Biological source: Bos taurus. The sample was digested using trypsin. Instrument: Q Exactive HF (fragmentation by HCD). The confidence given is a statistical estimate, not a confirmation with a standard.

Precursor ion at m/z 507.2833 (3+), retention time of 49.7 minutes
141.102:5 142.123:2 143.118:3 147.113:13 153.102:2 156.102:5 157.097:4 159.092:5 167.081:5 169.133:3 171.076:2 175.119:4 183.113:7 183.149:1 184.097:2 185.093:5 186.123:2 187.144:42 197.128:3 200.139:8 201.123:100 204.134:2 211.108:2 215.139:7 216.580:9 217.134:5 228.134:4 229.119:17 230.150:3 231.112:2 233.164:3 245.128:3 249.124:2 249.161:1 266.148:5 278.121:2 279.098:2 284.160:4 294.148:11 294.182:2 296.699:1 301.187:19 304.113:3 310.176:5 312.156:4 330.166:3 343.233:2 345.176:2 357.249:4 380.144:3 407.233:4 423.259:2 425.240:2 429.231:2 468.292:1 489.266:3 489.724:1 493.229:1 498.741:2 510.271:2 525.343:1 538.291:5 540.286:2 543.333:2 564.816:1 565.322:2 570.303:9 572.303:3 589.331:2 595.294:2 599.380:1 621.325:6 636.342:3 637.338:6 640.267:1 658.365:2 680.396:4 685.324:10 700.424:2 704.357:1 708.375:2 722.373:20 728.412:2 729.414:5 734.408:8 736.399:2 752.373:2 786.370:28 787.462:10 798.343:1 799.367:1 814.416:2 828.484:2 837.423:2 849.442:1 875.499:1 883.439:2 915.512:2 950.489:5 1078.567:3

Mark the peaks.
y1: 147.113
y2: 310.176
y3: 423.259
y4: 538.291
y6: 734.408
y7: 849.442
y8: 950.489
y9: 1078.567
b2: 215.139
b2-H2O: 197.128
b3-NH3: 312.156
b4-NH3: 425.240
b10-H2O 2+: 540.286
a2: 187.144
a3: 301.187
internal IKT: 343.233
internal KTD: 345.176

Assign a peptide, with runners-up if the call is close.
TLNIKTDPVDIYK (prob. 0.99)

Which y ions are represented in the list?
y1, y2, y3, y4, y6, y7, y8 and y9.

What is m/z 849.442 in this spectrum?
Assignment for m/z 849.442: y7, i.e. the last 7 residues (DPVDIYK), charge 1+.

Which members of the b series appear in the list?
b2.